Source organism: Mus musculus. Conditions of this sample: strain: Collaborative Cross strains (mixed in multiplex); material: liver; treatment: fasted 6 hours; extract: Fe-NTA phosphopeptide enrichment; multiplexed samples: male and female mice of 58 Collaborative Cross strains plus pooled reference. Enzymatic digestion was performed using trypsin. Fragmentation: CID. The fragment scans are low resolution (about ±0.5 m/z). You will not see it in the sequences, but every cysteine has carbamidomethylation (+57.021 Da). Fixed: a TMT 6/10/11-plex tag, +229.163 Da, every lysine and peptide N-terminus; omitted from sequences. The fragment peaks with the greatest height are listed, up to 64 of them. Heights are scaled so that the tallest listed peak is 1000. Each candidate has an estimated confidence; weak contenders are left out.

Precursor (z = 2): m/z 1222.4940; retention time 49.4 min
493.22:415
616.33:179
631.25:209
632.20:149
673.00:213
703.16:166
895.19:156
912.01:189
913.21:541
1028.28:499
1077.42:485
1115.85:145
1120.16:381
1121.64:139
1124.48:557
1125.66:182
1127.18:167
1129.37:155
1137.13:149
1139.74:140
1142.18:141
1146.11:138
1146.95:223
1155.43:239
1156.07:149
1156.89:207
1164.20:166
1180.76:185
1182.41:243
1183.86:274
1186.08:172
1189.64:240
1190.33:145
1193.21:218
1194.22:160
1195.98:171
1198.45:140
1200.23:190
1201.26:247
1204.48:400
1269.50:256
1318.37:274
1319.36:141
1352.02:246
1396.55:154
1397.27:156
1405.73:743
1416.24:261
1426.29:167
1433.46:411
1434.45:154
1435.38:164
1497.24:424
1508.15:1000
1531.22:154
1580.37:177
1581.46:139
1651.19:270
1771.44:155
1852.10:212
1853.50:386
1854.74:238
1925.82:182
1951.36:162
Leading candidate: ESVASMGADS[+79.9663]GDDFASDGSSSR (probable) or ESVAS[+79.9663]MGADSGDDFASDGSSSR (unlikely)
The fragments leave the site open.
Modified residues: phosphorylation on S10; Precursor mass error: +2.0 ppm; Intensity explained: 32%; Cleavages seen: 7 of 21; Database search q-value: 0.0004; From protein: Golgin subfamily A member 1 (Golga1, Q9CW79); Location: 32-53; Precursor neutral mass: 2442.973 Da
Peak annotations for the first candidate: 913.21 (y_9); 1028.28 (y_10); 1077.42 (b_9); 493.22 (y_5); 1433.46 (b_13-H3PO4); 1853.50 (b_17-H3PO4); 1318.37 (b_12-H3PO4); 1416.24 (b_12); 1269.50 (y_13-H3PO4); 1182.41 (y_12-H2O); 1200.23 (y_12); 616.33 (b_4); 1580.37 (b_14-H3PO4); 703.16 (b_5); 895.19 (y_9-H2O); 1434.45 (b_13-H3PO4 isotope); 1319.36 (b_12-H3PO4 isotope); 1581.46 (b_14-H3PO4 isotope)